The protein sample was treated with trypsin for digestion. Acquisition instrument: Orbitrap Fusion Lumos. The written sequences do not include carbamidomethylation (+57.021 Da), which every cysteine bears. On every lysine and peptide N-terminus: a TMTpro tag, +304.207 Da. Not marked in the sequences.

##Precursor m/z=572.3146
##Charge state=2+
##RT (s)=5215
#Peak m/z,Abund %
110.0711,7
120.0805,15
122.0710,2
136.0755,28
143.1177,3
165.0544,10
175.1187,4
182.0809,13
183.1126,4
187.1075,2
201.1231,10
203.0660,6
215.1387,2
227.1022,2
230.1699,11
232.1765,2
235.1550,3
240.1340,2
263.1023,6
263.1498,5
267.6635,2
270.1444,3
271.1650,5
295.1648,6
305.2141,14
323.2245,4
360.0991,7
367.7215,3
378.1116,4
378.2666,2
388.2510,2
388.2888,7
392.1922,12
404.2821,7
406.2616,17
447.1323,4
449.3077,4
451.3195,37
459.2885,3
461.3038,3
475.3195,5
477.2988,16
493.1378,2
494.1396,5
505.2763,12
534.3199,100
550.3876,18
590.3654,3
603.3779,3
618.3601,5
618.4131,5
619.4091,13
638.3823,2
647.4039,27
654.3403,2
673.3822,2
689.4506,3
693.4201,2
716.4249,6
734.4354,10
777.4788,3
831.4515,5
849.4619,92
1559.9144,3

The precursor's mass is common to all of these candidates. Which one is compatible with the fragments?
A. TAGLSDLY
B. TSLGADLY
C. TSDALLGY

Choose A, TAGLSDLY. For the b and y ions, the match counts are 8 for A, 5 for B and 2 for C.

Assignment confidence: 0.99
Interpreted peaks: b3 (534.3199) | b6 (849.4619) | immonium Y (136.0755) | b4 (647.4039) | b1 (406.2616) | b2 (477.2988) | whole tag (305.2141) | a4 (619.4091) | y1 (182.0809) | internal-LS (201.1231) | b5 (734.4354) | y2 (295.1648) | b5-H2O (716.4249) | internal-SD (203.0660) | b6-H2O (831.4515) | a2 (449.3077) | internal-LS-H2O (183.1126) | b2-H2O (459.2885) | a1 (378.2666)